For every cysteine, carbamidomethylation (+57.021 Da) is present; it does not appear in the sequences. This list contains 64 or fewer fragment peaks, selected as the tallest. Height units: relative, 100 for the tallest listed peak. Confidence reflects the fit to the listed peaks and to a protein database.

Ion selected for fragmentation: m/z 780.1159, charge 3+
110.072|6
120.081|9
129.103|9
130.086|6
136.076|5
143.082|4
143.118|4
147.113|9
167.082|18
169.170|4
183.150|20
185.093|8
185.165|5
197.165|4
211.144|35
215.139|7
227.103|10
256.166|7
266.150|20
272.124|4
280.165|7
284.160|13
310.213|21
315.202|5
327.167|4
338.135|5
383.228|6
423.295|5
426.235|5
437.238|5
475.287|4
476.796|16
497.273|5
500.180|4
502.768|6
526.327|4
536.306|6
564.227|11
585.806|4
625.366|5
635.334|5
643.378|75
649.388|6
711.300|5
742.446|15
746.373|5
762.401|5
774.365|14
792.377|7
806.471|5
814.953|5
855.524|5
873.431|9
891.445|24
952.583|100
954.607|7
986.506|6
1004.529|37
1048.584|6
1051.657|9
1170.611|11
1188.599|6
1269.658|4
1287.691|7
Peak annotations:
ion	m/z
y1	147.113
y5	475.287
y7	643.378
y8	742.446
y9	855.524
y10	952.583
y10²⁺	476.796
y11	1051.657
y11²⁺	526.327
b2	227.103
b7	792.377
b8	891.445
b9	1004.529
b12	1287.691
y1-H2O	129.103
y1-NH3	130.086
y7-H2O	625.366
b3-H2O	338.135
b5-H2O	564.227
b7-H2O	774.365
b8-H2O	873.431
b11-H2O	1170.611
int PS-H2O	167.082
int PI-CO	183.150
int PS	185.093
int PI	211.144
int PSV-H2O	266.150
int PSV	284.160
int PIV	310.213
int PAGT	327.167
int PSVV	383.228
int PIVL	423.295
int PAGTV	426.235
int PEPI	437.238
int PAGTVA	497.273
int PEPIV	536.306
int PEPIVL	649.388
Putative IDs:
- EPEPEPIVLPSVVPLVPAGTVAK (99%)
Modified residues: none; Mass error: +2.7 ppm; Bond coverage: 11 of 22; Neutral mass: 2337.326 Da; Order taken from the database: E1-P2, E3-I7, P10-V12, P17-A18, G19-A22

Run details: The sample originates from Homo sapiens. Sample conditions: material: colorectal tissue, microdissected cells (FFPE); clinical group: cancer. The proteins were cleaved with trypsin. How were the ions fragmented? By HCD.